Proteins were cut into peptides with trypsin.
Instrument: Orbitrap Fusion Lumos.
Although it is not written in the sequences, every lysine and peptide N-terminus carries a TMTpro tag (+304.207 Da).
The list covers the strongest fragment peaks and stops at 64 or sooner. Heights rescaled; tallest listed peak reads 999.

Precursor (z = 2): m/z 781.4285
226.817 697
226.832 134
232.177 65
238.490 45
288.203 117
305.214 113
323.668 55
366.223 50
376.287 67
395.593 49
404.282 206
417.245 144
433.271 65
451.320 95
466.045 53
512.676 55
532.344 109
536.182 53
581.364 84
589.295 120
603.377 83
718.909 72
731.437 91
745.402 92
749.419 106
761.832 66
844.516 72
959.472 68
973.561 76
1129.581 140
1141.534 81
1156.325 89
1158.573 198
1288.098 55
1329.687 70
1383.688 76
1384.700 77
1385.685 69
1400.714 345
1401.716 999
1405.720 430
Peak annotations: 288.203 (y2 +IR), 417.245 (y3 +E), 589.295 (y5 +GD), 959.472 (y8 +QIQ[+0.9840]), 1158.573 (y10 +QA), 404.282 (b1 +V), 532.344 (b2 +Q), 603.377 (b3 +A), 731.437 (b4 +Q), 844.516 (b5 +I), 973.561 (b6 +Q[+0.9840]), 1141.534 (y10-NH3), 376.287 (a1), 305.214 (tag ion)
Best hit: VQAQIQ[+0.9840]GDEIR (0.99)
Formula: C60[13C]7H113N17[15N]2O23 | Mass error: -0.5 ppm | Intensity explained: 27% | Bonds covered: 8 of 10 | Order taken from the database: G7-D8, I10-R11